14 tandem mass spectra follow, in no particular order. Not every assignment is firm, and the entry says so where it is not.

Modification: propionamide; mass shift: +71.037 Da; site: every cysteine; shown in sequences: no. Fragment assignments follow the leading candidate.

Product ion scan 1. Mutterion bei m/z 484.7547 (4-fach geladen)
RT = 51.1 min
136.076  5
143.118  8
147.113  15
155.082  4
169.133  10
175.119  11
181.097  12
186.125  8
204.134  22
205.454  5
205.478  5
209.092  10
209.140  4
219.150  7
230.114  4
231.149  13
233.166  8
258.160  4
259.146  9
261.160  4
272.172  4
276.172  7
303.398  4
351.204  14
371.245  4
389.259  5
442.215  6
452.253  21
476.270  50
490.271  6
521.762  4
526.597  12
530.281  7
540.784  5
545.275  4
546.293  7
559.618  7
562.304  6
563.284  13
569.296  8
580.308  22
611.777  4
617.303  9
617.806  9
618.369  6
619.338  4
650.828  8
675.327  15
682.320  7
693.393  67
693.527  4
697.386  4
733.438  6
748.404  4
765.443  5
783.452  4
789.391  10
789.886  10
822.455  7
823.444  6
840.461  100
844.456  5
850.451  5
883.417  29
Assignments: no assignments
Candidate sequences: no confident match

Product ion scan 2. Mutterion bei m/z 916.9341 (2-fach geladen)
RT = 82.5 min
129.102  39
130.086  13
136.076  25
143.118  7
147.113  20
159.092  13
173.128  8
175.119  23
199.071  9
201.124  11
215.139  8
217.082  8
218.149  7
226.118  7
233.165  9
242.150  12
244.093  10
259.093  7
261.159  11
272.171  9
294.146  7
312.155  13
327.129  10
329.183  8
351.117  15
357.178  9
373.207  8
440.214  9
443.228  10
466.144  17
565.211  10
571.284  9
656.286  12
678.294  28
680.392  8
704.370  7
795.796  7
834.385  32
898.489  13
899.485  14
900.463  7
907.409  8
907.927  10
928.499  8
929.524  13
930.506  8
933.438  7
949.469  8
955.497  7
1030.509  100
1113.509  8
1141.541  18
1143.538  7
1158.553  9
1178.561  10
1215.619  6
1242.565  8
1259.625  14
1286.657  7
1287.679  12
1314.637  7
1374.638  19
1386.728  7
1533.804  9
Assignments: no assignments
Candidate sequences: not identified

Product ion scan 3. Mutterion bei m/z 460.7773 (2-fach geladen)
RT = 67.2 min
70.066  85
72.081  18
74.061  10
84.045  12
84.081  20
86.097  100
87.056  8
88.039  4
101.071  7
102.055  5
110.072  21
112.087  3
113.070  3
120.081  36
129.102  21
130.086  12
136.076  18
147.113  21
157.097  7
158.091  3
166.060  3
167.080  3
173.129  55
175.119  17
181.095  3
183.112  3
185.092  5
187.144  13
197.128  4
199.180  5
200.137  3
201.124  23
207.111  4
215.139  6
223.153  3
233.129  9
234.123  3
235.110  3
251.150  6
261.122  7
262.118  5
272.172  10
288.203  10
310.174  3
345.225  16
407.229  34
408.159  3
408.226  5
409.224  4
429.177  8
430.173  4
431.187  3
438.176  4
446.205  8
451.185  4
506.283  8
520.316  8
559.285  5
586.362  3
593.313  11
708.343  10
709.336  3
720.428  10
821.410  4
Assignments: {"147.113": "y1 +K", "310.174": "y2 +Y", "407.229": "y3 +P", "520.316": "y4 +I", "720.428": "y6 +TV", "201.124": "b2 +SL", "129.102": "y1-H2O", "130.086": "y1-NH3", "183.112": "b2-H2O", "173.129": "a2", "187.144": "int. LT-CO", "197.128": "int. LT-H2O", "215.139": "int. LT", "233.129": "int. PY-CO", "261.122": "int. PY", "70.066": "imm. P", "72.081": "imm. V", "74.061": "imm. T", "84.081": "imm. K-NH3", "86.097": "imm. L/I", "136.076": "imm. Y"}
Candidate sequences: {"SLTVIPYK": "60%", "none of these": "40%"}

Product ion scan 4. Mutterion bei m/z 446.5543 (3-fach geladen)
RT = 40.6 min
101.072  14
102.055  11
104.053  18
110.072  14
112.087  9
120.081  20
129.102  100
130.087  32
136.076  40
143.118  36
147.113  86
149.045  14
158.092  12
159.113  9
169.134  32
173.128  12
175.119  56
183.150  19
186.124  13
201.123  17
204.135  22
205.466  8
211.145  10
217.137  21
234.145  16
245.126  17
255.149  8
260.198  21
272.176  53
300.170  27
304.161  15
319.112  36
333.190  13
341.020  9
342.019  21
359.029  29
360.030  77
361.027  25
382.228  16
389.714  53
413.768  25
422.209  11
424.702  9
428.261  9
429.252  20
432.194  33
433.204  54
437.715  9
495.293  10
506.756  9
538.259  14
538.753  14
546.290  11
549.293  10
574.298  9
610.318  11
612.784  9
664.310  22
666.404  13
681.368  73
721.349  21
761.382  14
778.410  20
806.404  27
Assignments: no assignments
Candidate sequences: unidentified

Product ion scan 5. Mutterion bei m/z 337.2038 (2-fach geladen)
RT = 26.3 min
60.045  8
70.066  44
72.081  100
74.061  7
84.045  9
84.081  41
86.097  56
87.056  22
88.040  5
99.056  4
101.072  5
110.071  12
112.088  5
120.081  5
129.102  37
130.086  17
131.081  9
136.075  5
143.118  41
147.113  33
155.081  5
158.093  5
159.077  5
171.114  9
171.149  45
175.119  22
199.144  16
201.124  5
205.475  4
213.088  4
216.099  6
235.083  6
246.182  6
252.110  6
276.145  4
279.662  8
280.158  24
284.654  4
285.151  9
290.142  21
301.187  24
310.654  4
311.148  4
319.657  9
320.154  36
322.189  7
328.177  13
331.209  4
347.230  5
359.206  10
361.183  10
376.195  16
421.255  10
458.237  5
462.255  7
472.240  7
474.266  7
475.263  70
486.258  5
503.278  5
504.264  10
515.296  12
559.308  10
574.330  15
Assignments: {"175.119": "y1 +R", "376.195": "y4 +SGG", "475.263": "y5 +V", "574.330": "y6 +V", "199.144": "b2 +VV", "158.093": "y1-NH3", "458.237": "y5-NH3", "171.149": "a2", "60.045": "imm. S", "72.081": "imm. V", "112.088": "imm. R-NH3"}
Candidate sequences: {"VVVSGGR": "65%", "none of these": "35%"}

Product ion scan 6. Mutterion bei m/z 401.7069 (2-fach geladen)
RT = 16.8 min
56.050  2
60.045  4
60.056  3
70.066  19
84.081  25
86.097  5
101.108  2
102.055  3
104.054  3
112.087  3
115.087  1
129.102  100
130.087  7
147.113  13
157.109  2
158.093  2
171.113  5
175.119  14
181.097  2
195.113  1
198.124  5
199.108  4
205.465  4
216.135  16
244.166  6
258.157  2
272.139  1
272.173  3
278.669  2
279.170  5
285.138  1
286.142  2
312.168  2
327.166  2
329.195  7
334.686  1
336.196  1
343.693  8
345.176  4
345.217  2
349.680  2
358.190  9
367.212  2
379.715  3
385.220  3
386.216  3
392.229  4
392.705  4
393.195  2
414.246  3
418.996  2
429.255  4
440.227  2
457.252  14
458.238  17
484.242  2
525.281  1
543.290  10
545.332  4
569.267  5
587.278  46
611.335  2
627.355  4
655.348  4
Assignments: {"147.113": "y1 +K", "587.278": "y5", "358.190": "y6^2+ +K", "216.135": "b2 +SK", "440.227": "b4 +SH", "569.267": "b5 +E", "285.138": "b5^2+", "129.102": "y1-H2O", "130.087": "y1-NH3", "345.176": "y3-H2O", "349.680": "y6-NH3^2+", "198.124": "b2-H2O", "199.108": "b2-NH3", "286.142": "b3-NH3", "60.045": "a1", "392.705": "parent-H2O^2+", "393.195": "parent-NH3^2+", "84.081": "imm. K-NH3", "101.108": "imm. K", "102.055": "imm. E"}
Candidate sequences: {"SKSHESK": "75%", "none of these": "25%"}

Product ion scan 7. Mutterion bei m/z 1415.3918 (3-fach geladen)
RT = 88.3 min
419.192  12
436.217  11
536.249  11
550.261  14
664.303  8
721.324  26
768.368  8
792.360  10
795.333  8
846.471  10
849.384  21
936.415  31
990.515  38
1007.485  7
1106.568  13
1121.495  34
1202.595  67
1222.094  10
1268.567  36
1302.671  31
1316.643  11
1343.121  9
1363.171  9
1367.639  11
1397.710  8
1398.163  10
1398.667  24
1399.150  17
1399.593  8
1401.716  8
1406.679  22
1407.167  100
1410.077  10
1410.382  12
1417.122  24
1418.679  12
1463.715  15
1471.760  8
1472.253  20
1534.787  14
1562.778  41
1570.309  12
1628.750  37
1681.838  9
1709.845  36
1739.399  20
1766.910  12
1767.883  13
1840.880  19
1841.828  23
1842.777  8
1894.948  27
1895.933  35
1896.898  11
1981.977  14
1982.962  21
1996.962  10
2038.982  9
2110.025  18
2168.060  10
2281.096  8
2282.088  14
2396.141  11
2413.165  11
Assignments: {"536.249": "y5", "795.333": "y8 +SGD", "1007.485": "y10 +VI", "768.368": "b7", "1106.568": "b10 +PQL", "1302.671": "b12 +PV", "1471.760": "b26^2+", "1472.253": "b26^2+ M+1"}
Candidate sequences: {"GPVWQEAPQLPVDPHRDTILNAIEQHPVVVISGDTGCGK": "60%", "none of these": "40%"}

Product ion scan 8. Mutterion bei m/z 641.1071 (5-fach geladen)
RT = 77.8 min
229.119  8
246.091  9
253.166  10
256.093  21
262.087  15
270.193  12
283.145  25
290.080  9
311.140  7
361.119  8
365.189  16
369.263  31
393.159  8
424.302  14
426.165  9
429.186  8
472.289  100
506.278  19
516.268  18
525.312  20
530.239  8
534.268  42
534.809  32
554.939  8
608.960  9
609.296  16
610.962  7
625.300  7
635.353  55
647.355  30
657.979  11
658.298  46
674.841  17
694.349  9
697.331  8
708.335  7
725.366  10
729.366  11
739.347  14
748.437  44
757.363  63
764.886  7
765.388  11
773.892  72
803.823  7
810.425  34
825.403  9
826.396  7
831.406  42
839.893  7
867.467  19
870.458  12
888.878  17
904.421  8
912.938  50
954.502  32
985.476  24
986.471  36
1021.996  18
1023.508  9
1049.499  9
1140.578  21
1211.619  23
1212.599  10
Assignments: {"525.312": "y4", "867.467": "y8", "954.502": "y9 +S", "1140.578": "y10 +W", "1211.619": "y11 +A", "674.841": "y12^2+ +H", "725.366": "y13^2+ +T", "773.892": "y14^2+ +P", "516.268": "y14^3+", "831.406": "y15^2+ +D", "912.938": "y16^2+ +Y", "608.960": "y16^3+", "986.471": "y17^2+ +F", "657.979": "y17^3+", "1021.996": "y18^2+ +A", "429.186": "b3 +YQH", "530.239": "b4 +T", "658.298": "b6 +GA", "757.363": "b7 +V", "985.476": "b9 +LD", "764.886": "y14-H2O^2+", "765.388": "y14-NH3^2+", "904.421": "y16-NH3^2+", "739.347": "b7-H2O", "729.366": "a7", "229.119": "int. LD", "246.091": "int. CA", "262.087": "int. DC-CO", "283.145": "int. FY-CO", "290.080": "int. DC", "311.140": "int. FY", "361.119": "int. DCA", "393.159": "int. CAF", "426.165": "int. FYD", "609.296": "y16^3+ M+1"}
Candidate sequences: {"YQHTGAVLDCAFYDPTHAWSGGLDHQLK": "99%"}
Share of listed intensity explained: 55%; Cleavages seen: 17 of 27

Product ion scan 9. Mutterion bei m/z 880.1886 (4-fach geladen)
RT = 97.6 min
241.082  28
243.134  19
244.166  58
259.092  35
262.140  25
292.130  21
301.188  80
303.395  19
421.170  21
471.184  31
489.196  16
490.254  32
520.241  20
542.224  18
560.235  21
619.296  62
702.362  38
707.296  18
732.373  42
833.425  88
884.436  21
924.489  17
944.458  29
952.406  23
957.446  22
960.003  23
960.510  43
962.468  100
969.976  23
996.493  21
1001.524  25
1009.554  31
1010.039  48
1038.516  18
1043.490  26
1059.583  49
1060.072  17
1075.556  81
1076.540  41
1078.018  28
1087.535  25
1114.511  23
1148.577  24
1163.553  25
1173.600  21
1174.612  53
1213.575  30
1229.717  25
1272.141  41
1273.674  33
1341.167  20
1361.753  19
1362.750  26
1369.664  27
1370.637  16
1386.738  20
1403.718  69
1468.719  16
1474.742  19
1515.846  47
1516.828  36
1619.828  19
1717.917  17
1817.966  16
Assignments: {"262.140": "y2 +DK", "490.254": "y4 +DI", "619.296": "y5 +E", "732.373": "y6 +L", "833.425": "y7 +T", "962.468": "y8 +E", "1075.556": "y9 +L", "1174.612": "y10 +V", "1273.674": "y11 +V", "1272.141": "y21^2+", "259.092": "b2 +EE", "944.458": "y8-H2O", "241.082": "b2-H2O", "489.196": "b4-H2O", "560.235": "b5-H2O", "707.296": "b6-H2O", "957.446": "b8-H2O", "1114.511": "b18-NH3^2+", "1163.553": "b19-H2O^2+", "1213.575": "b20-NH3^2+"}
Candidate sequences: {"EEFTAFLHPEEFEHMKEIVVLETLEDIDK": "90%"}
Share of listed intensity explained: 39%; Cleavages seen: 11 of 28

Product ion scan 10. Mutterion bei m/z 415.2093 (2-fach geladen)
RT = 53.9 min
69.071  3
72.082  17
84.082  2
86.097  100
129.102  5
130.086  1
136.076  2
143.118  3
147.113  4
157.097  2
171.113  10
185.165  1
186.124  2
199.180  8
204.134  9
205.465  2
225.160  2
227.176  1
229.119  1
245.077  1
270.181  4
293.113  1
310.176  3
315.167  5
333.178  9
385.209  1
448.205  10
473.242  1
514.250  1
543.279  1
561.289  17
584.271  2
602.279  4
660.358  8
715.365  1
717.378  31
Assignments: {"147.113": "y1 +K", "333.178": "y3 +DA", "448.205": "y4 +D", "602.279": "y6 +GP", "171.113": "b2 +LG", "129.102": "y1-H2O", "130.086": "y1-NH3", "315.167": "y3-H2O", "584.271": "y6-H2O", "143.118": "a2", "84.082": "imm. K-NH3", "86.097": "imm. L/I"}
Candidate sequences: {"LGGGPDDAK": "75%", "none of these": "25%"}

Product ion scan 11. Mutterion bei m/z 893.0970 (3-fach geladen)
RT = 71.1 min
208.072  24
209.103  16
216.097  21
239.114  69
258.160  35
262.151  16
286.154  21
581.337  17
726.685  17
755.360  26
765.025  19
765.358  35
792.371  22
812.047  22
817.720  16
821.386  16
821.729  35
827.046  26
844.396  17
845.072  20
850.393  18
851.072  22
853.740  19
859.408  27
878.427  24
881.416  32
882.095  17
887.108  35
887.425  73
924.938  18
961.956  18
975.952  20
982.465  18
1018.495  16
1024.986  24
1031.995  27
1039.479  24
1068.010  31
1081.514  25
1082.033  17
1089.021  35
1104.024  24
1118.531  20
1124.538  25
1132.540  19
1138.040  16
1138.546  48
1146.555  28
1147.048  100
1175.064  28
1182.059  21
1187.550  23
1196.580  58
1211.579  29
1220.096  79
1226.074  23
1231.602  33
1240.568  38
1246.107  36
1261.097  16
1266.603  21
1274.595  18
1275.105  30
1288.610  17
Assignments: no assignments
Candidate sequences: no peptide assigned

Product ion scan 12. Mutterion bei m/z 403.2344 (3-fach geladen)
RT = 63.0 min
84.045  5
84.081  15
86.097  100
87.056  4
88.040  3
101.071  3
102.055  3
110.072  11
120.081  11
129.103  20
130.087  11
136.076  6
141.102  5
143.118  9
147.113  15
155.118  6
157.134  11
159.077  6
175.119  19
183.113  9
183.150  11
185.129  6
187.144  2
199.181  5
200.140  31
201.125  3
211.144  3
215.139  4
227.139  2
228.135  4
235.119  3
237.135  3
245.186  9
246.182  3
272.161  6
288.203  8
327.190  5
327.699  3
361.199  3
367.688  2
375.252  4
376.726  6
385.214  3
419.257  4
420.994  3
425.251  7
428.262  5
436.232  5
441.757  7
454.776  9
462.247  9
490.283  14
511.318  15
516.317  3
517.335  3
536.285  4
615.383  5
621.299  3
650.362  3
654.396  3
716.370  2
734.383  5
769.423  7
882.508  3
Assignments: no assignments
Candidate sequences: unknown

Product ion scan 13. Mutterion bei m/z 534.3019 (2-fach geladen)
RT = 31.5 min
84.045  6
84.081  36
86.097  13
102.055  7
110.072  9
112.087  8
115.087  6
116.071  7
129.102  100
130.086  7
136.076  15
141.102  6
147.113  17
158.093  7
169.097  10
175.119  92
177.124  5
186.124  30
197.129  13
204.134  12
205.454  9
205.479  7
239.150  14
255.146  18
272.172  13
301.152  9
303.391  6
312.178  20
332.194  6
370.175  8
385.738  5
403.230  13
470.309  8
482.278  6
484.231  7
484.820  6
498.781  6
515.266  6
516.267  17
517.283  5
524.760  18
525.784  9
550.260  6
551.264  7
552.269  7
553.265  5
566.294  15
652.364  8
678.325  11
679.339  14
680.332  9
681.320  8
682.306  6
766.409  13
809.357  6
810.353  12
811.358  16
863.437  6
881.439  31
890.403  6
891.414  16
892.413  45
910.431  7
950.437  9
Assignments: no assignments
Candidate sequences: unidentified

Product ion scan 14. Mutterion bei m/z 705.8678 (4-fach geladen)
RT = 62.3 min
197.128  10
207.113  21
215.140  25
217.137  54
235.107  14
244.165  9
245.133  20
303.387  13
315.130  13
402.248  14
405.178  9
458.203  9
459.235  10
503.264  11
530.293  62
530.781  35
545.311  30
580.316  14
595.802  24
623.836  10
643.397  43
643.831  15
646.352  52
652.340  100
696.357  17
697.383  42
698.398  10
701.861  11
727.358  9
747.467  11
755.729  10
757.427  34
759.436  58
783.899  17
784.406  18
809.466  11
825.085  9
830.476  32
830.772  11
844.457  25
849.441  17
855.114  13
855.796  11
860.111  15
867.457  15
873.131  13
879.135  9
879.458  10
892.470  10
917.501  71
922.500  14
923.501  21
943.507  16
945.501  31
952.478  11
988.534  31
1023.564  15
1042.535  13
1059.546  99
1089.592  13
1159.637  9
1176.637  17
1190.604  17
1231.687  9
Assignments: no assignments
Candidate sequences: none found

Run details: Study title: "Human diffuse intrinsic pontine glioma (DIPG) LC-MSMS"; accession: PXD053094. The analysed material came from Homo sapiens. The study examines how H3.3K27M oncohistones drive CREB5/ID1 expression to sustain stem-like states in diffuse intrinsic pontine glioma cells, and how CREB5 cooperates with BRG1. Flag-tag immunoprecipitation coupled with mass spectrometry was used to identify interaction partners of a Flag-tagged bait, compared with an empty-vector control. Experimental condition: material: anti-Flag immunoprecipitate from whole-cell lysate; extract: Flag affinity pull-down, SDS-PAGE gel bands. The peptides come from proteins digested with trypsin. MS instrument: Q Exactive HF | fragmentation: HCD.